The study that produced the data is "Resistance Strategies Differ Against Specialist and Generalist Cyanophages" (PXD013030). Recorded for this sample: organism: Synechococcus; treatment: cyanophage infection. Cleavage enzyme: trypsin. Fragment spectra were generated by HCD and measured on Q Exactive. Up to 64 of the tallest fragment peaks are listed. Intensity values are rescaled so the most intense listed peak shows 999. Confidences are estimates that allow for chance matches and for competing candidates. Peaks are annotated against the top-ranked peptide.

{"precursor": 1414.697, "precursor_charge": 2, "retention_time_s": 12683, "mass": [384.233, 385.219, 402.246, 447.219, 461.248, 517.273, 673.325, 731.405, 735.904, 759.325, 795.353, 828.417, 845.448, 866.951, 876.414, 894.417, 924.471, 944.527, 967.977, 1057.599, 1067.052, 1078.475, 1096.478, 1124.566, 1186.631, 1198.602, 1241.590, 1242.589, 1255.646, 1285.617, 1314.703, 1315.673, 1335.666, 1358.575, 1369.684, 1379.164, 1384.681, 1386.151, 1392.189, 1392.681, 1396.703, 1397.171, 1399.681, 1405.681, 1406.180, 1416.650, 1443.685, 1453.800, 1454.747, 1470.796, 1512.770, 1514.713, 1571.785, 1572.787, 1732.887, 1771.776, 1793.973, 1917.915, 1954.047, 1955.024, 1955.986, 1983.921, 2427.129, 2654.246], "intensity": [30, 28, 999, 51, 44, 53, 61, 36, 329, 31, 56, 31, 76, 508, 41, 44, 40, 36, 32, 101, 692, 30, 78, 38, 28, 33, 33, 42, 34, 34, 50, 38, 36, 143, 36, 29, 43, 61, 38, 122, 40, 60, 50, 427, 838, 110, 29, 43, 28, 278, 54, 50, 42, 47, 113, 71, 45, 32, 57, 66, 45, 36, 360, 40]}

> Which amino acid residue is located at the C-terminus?
Arginine (R)

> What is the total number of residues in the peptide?
Peptide length = 25 residues.

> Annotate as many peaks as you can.
y3 +QVR 402.25
y4 +D 517.27
y6 +TL 731.41
y7 +N 845.45
y8 +V 944.53
y9 +L 1057.60
y10 +E 1186.63
y11 +Q 1314.70
y12 +R 1470.80
y12^2 735.90
y14 +FD 1732.89
y14^2 866.95
y15^2 +D 924.47
y16^2 +S 967.98
y18^2 +VV 1067.05
y19^2 +D 1124.57
y23^2 1335.67
y24^2 +S 1379.16
b8 795.35
b9 +V 894.42
b11 +SD 1096.48
b13 +FD 1358.58
b16 +RQE 1771.78
b18 +LV 1983.92
b22 2427.13
b24 +QV 2654.25
y3-H2O 384.23
y3-NH3 385.22
y7-NH3 828.42
y16-NH3 1917.92
b9-H2O 876.41
b11-H2O 1078.48
precursor-H2O^2 1405.68
precursor-NH3^2 1406.18

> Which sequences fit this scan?
ASTSSFDVVSDFDRQELVNTLDQVR
Est. probability: 99%

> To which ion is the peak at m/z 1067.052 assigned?
m/z 1067.052 is due to y18^2, that is, the last 18 residues (VVSDFDRQELVNTLDQVR), charge 2+.

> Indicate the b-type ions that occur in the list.
b8, b9, b11, b13, b16, b18, b22 and b24.

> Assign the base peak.
It is y3 at m/z 402.246: the last 3 residues (QVR), charge 1+.